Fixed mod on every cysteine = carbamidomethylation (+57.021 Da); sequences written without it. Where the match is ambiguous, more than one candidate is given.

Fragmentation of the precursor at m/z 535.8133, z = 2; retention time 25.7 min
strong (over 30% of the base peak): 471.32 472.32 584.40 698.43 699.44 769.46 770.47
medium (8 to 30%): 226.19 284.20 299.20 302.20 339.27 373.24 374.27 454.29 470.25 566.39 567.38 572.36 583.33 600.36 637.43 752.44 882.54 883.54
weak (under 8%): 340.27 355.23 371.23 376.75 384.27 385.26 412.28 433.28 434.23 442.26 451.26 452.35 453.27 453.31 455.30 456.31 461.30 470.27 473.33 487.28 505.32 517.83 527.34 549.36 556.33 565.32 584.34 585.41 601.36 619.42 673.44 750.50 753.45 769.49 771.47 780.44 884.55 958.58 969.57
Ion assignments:
- 284.20: b3-H2O
- 302.20: b3
- 355.23: b4-H2O
- 373.24: b4
- 374.27: y3
- 453.31: y4-H2O
- 454.29: y4-NH3
- 455.30: y4-NH3 iso1
- 470.25: b5-NH3
- 471.32: y4
- 472.32: y4 iso1
- 487.28: b5
- 566.39: y5-H2O
- 572.36: a6
- 583.33: b6-NH3
- 584.40: y5
- 585.41: y5 iso1
- 600.36: b6
- 601.36: b6 iso1
- 698.43: y6
- 752.44: y7-NH3
- 753.45: y7-NH3 iso1
- 769.46: y7
- 882.54: y8
- 883.54: y8 iso1
- 969.57: y9
Assignment: TSIANLPKLN
Confidence: confident, 99%
Formula: C47H83N13O15; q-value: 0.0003; Residues whose order the peaks leave open: K8-N10

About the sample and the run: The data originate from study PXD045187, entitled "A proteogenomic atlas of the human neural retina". Sample origin: Homo sapiens. Recorded for this sample: material: neural retina; clinical group: healthy (no visual impairment). Proteins were digested with chymotrypsin. Instrument for these spectra: timsTOF Pro 2. Expect fragment mass errors of up to 0.5 m/z.